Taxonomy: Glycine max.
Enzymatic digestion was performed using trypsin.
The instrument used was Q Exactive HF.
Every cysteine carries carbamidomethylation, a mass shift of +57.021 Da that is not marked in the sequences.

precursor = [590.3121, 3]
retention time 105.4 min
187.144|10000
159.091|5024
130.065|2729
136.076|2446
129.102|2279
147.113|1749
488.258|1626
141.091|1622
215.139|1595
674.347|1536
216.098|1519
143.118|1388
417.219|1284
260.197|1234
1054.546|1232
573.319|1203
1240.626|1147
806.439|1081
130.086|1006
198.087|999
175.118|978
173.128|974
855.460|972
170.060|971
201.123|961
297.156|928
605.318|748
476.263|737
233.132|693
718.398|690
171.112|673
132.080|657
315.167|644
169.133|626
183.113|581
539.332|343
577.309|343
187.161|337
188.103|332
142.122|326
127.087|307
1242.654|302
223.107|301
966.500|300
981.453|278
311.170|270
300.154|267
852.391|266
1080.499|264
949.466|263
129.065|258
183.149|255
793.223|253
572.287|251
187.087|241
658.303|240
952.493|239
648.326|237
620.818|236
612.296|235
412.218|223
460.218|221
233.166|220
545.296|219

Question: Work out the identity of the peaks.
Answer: 147.113 is y1 +K | 260.197 is y2 +L | 605.318 is y5 +SEE | 718.398 is y6 +L | 855.460 is y7 +H | 1054.546 is y9 +AQ | 1240.626 is y10 +W | 620.818 is y10^2 | 215.139 is b2 +TL | 129.102 is y1-H2O | 130.086 is y1-NH3 | 311.170 is b3-H2O | 412.218 is b4-H2O | 187.144 is a2 | 173.128 is int TV-CO | 183.113 is int TV-H2O | 188.103 is int NT-CO | 198.087 is int NT-H2O | 201.123 is int TV | 216.098 is int NT | 297.156 is int NTV-H2O | 315.167 is int NTV | 159.091 is imm W

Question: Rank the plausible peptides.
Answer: TLNTVWAQHLSEELK
Conf.: confident

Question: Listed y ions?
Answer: y1, y2, y5, y6, y7, y9 and y10.